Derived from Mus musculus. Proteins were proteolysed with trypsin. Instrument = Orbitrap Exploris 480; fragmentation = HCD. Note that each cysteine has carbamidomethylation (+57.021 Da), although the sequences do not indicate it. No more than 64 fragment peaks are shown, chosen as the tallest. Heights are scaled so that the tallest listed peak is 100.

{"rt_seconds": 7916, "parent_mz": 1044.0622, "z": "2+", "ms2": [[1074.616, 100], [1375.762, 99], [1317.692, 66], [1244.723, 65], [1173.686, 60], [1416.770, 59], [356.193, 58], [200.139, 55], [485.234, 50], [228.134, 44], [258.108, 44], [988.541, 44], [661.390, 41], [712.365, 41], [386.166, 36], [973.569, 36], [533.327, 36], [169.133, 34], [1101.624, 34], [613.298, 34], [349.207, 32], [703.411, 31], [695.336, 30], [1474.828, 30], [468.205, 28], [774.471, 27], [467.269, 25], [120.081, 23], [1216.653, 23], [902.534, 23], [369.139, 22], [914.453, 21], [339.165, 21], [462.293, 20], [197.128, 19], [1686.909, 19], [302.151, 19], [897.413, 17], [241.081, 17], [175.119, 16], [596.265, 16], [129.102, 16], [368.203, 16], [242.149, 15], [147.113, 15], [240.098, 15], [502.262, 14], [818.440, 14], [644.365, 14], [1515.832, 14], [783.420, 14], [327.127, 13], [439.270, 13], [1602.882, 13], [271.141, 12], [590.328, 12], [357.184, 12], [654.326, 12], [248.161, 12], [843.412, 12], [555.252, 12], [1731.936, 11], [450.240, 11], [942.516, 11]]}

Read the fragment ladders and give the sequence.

The precursor has m/z 1044.0622 and charge 2+, which gives a neutral mass of 2086.110 Da.

The y ions, taken from the C-terminus, build up from water plus a proton (19.018):
y1 147.113: +128.095 = K
y2 248.161: +101.048 = T
y3 349.207: +101.046 = T
y4 462.293: +113.086 = L/I
y5 533.327: +71.034 = A
y6 661.390: +128.063 = Q
y7 774.471: +113.081 = L/I
y8 902.534: +128.063 = Q
y9 973.569: +71.035 = A
y10 1074.616: +101.047 = T
y11 1173.686: +99.070 = V
y12 1244.723: +71.037 = A
y13 1375.762: +131.039 = M
y14 1474.828: +99.066 = V
y15 1602.882: +128.054 = Q
y16 1731.936: +129.054 = E
Step from the final y ion to the whole peptide (MH+): 355.18 = an unresolved gap

The b series goes from the N-terminus, and its starting value is a proton (1.007):
b2 228.134: +227.127 = a gap that fits A + R, or L/I + N, or Q + V (order open)
b3 356.193: +128.059 = Q
b4 485.234: +129.041 = E
b5 613.298: +128.064 = Q
b6 712.365: +99.067 = V
b7 843.412: +131.047 = M

These steps get as far as <gap 227.127>QEQVMAVTAQLQALTTK, leaving the gaps open. Any L could be I.

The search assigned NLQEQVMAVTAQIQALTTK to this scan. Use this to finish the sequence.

Gap 227.127 -> NL (227.127)
Its calculated mass is 2086.109 Da, and the precursor gives 2086.110.

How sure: 99%
Fragment annotation:
ion	m/z
y1-H2O	129.102
y1	147.113
a2	200.139
b2	228.134
internal QE-H2O	240.098
internal LQ	242.149
y2	248.161
internal QE	258.108
internal VMA	302.151
b3-NH3	339.165
y3	349.207
b3	356.193
internal QEQ	386.166
y4	462.293
b4-NH3	468.205
b4	485.234
y5	533.327
b5-NH3	596.265
b5	613.298
y6-NH3	644.365
y6	661.390
b6-NH3	695.336
b6	712.365
y7	774.471
b7	843.412
b8-NH3	897.413
y8	902.534
y9	973.569
y10	1074.616
y11	1173.686
y12	1244.723
y13	1375.762
y14	1474.828
y15	1602.882
y16	1731.936